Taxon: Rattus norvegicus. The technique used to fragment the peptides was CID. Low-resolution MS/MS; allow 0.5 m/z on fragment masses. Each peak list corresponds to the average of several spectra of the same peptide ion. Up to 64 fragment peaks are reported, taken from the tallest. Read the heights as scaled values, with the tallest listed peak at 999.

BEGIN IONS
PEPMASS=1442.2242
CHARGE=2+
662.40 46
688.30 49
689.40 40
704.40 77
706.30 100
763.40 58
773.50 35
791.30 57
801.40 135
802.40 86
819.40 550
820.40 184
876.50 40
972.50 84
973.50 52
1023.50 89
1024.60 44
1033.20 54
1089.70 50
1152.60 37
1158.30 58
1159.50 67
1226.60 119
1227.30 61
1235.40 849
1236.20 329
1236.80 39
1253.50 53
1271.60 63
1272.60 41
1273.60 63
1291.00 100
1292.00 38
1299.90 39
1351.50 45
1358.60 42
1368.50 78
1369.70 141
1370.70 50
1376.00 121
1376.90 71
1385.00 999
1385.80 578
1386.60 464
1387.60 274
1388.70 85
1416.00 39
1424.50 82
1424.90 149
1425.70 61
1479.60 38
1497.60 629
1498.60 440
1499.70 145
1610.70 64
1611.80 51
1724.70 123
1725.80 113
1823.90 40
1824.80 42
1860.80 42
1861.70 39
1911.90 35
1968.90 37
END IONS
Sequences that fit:
1) DGIEPGHIPGSVNIPFTEFLTSEGLEK [99%]
Calculated monoisotopic mass: 2882.4338 Da; Intensity explained: 63%
Fragment matches:
- y6, 662.40
- y7, 763.40
- y8, 876.50
- y9, 1023.50
- y10, 1152.60
- y11, 1253.50
- y13, 1497.60
- y14, 1610.70
- y15, 1724.70
- y16, 1823.90
- y19^2+, 1033.20
- y20^2+, 1089.70
- y21^2+, 1158.30
- y23^2+, 1235.40
- y26^2+, 1385.00
- b7, 706.30
- b8, 819.40
- b12, 1159.50
- b13, 1273.60
- b18, 1860.80
- y13-H2O, 1479.60
- b7-H2O, 688.30
- b8-H2O, 801.40
- b14-H2O, 1368.50
- b14-NH3, 1369.70
- a8, 791.30
- a14, 1358.60
- b8-H2O isotope, 802.40
- b8 isotope, 820.40
- y9 isotope, 1024.60
- b14-NH3 isotope, 1370.70
- y13 isotope, 1498.60
- y14 isotope, 1611.80
- y15 isotope, 1725.80
- y16 isotope, 1824.80
- b18 isotope, 1861.70